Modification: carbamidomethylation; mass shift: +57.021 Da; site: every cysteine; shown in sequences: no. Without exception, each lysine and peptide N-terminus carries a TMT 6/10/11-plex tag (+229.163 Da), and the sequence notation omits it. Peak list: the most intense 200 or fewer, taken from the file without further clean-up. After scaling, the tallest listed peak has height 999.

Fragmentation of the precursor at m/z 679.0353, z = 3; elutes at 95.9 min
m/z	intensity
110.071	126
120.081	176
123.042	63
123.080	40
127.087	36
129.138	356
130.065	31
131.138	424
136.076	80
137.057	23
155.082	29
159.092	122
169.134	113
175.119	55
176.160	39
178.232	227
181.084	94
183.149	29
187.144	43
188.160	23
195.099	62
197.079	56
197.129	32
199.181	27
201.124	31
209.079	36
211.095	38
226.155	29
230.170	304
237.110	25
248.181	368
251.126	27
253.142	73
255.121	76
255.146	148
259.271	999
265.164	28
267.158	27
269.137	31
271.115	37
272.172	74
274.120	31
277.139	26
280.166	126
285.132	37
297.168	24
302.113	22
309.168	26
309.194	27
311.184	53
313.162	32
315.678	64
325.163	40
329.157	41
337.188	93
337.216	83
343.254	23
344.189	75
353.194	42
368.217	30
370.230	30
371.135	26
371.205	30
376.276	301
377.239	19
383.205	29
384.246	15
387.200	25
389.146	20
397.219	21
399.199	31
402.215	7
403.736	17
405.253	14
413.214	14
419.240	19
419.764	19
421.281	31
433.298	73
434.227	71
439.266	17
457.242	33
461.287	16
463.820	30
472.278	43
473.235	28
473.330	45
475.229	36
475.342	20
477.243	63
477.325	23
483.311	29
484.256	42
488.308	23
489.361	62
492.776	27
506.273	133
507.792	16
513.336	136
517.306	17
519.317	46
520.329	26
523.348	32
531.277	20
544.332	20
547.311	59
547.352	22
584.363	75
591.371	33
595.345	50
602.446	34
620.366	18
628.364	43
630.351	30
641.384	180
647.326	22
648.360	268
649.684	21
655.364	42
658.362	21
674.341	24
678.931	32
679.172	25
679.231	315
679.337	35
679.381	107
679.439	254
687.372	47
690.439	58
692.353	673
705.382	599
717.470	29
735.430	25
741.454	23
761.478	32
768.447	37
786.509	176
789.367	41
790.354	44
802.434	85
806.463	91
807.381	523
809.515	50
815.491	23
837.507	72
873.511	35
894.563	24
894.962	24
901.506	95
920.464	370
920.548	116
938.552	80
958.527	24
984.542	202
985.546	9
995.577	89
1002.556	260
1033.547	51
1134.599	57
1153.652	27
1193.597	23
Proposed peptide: GM[+15.9949]LTGPVTILN[+0.9840]WSFPR
Assignment confidence: firm
Calculated monoisotopic mass: 2034.0811 Da
Intensity explained: 47%
Backbone bonds with an ion: 14 of 15
Species: Bacillus subtilis
Order not shown by the fragments: G1-M2
Fragment ions:
- imm(F), 120.081
- internal GP-CO, 127.087
- reporter ion, 129.138
- reporter ion, 131.138
- internal GP, 155.082
- imm(W), 159.092
- internal PV-CO, 169.134
- y1, 175.119
- internal PV, 197.129
- internal VT, 201.124
- tag ion, 230.170
- y2-NH3, 255.146
- y2, 272.172
- internal WS, 274.120
- internal N[+0.9840]W, 302.113
- b2-CH4SO, 370.230
- internal N[+0.9840]WS-H2O, 371.135
- internal N[+0.9840]WS, 389.146
- y3-NH3, 402.215
- y3, 419.240
- b2, 434.227
- b3-CH4SO, 483.311
- y4, 506.273
- a3, 519.317
- b3, 547.311
- b4-CH4SO, 584.363
- a4, 620.366
- b4-H2O, 630.351
- b5-CH4SO, 641.384
- b4, 648.360
- y5-H2O, 674.341
- b5-H2O, 687.372
- y5, 692.353
- b5, 705.382
- y6-H2O, 789.367
- y6-NH3, 790.354
- b6, 802.434
- y6, 807.381
- b7-CH4SO, 837.507
- a7, 873.511
- b7, 901.506
- y7, 920.464
- b8-CH4SO, 938.552
- b8-H2O, 984.542
- b8-H2O iso1, 985.546
- b8, 1002.556
- y8, 1033.547
- y9, 1134.599

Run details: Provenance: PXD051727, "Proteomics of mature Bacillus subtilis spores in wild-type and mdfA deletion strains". Organism: Bacillus subtilis PY79. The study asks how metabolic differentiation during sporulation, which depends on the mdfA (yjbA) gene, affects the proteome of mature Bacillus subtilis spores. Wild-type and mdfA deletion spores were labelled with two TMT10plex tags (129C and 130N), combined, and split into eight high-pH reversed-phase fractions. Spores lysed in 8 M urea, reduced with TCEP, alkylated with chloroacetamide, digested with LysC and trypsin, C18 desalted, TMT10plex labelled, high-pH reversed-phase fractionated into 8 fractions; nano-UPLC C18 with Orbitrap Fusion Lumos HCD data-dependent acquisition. The protease here was trypsin.